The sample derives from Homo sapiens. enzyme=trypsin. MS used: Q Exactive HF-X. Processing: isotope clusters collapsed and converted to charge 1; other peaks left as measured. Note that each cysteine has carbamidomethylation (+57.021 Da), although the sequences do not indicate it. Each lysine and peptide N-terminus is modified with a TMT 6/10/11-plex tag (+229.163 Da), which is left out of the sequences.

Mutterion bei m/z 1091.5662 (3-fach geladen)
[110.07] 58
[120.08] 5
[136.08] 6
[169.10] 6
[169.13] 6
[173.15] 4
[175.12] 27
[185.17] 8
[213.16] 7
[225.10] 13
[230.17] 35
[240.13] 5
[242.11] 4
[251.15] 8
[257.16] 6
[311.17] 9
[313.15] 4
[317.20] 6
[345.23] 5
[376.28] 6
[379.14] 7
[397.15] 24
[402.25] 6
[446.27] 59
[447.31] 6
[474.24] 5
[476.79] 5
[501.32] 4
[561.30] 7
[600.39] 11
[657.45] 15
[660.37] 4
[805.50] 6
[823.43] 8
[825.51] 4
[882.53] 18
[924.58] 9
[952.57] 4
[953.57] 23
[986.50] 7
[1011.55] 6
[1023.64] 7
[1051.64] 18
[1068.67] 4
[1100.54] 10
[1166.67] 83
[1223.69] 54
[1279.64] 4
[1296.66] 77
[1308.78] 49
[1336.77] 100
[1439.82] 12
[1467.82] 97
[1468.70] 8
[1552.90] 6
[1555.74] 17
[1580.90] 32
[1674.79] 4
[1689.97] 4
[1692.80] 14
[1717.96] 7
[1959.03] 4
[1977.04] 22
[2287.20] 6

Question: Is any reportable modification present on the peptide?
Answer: No, none.

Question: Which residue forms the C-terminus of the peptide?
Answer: Arginine, i.e. R.

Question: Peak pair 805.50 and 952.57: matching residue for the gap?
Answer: Gap: 147.07 | Match: phenylalanine (F) | Residue mass: 147.07

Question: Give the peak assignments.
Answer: 175.12 y1 +R, 345.23 y3 +AV, 446.27 y4 +T, 561.30 y5 +D, 660.37 y6 +V, 823.43 y7 +Y, 986.50 y8 +Y, 1100.54 y9 +N, 1296.66 y11 +PV, 1468.70 y13 +GD, 1555.74 y14 +S, 1692.80 y15 +H, 317.20 b1 +S, 805.50 b3 +MK, 952.57 b4 +F, 476.79 b4(2+), 1051.64 b5 +V, 1166.67 b6 +D, 1223.69 b7 +G, 1336.77 b8 +L, 1467.82 b9 +M, 1580.90 b10 +I, 1717.96 b11 +H, 1977.04 b14 +SGD, 2287.20 b17 +PVN, 257.16 y2-NH3, 1279.64 y11-NH3, 1674.79 y15-H2O, 1959.03 b14-H2O, 924.58 a4, 1023.64 a5, 1308.78 a8, 1439.82 a9, 1552.90 a10, 1689.97 a11, 225.10 internal HS, 251.15 internal IH, 311.17 internal PVN, 397.15 internal HSGD, 474.24 internal PVNY, 110.07 immonium H, 120.08 immonium F, 136.08 immonium Y, 230.17 intact tag

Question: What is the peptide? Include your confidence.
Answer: SMKFVDGLMIHSGDPVNYYVDTAVR
Confidence: secure
Next best: none in contention

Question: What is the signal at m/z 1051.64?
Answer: mz=1051.64; ion=b5; description=the first 5 residues (SMKFV), charge 1+